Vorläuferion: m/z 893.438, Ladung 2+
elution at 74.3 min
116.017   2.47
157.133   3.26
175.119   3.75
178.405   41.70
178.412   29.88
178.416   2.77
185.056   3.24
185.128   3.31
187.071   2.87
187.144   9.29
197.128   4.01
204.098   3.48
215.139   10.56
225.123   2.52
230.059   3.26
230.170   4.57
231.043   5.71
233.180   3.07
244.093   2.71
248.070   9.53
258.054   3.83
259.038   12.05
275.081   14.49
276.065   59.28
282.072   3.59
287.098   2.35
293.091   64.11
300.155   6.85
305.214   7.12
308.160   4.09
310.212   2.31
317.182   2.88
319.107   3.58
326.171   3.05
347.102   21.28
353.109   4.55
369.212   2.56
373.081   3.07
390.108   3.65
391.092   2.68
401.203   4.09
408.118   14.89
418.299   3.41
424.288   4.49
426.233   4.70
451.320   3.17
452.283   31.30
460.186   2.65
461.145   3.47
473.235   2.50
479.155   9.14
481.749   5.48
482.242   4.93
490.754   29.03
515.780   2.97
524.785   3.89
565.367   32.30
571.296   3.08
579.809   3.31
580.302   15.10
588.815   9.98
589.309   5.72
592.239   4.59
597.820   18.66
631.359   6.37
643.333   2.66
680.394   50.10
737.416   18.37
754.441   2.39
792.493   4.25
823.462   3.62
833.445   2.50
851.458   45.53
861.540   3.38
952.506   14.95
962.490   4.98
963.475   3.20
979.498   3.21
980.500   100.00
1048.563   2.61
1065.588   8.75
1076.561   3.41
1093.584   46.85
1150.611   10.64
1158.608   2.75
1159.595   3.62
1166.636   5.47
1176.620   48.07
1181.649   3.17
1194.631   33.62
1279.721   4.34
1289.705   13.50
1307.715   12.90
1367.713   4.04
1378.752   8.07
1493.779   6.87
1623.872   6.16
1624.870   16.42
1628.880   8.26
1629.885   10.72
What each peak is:
980.500,b6
293.091,y2
276.065,y2-NH3
680.394,b3
1176.620,b8-H2O
1093.584,b7
851.458,b5
1194.631,b8
565.367,b2
452.283,b1
347.102,int. ADC[Carbamidomethyl]
737.416,b4
952.506,a6
408.118,y3
275.081,y2-H2O
1289.705,b9-H2O
1307.715,b9
215.139,int. LT
187.144,int. LT-CO
479.155,y4
1065.588,a7
1378.752,b10
305.214,tag ion
1493.779,b11
300.155,int. LAD
1166.636,a8
962.490,b6-H2O
592.239,y5
424.288,a1
1279.721,a9
401.203,int. TLAD
197.128,int. LT-H2O
390.108,y3-H2O
823.462,a5
461.145,y4-H2O
1076.561,b7-NH3
185.128,int. LA
157.133,int. LA-CO
963.475,b6-NH3
187.071,int. AD
244.093,int. NE
391.092,y3-NH3
460.186,int. LADC[Carbamidomethyl]
833.445,b5-H2O
287.098,int. DGN
Interpretation: [TMTpro]-FLDGNELTLADC[Carbamidomethyl]N
Estimated probability: 99%
Lower-ranked matches: n/a
Modifications: a TMTpro tag on the N-terminus and carbamidomethylation on C12; Elemental formula: C70[13C]7H121N17[15N]2O27S; Calculated monoisotopic mass: 1784.8576 Da; Intensity explained: 67%; Bond coverage: 11 of 12; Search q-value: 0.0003; Protein: Chloride intracellular channel protein 1 (CLIC1, O00299); Residues: 167-179; Species: Homo sapiens; Precursor neutral mass: 1784.861 Da

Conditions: The origin of the sample is Homo sapiens. The protease here was trypsin. Setup: Orbitrap Fusion Lumos, HCD.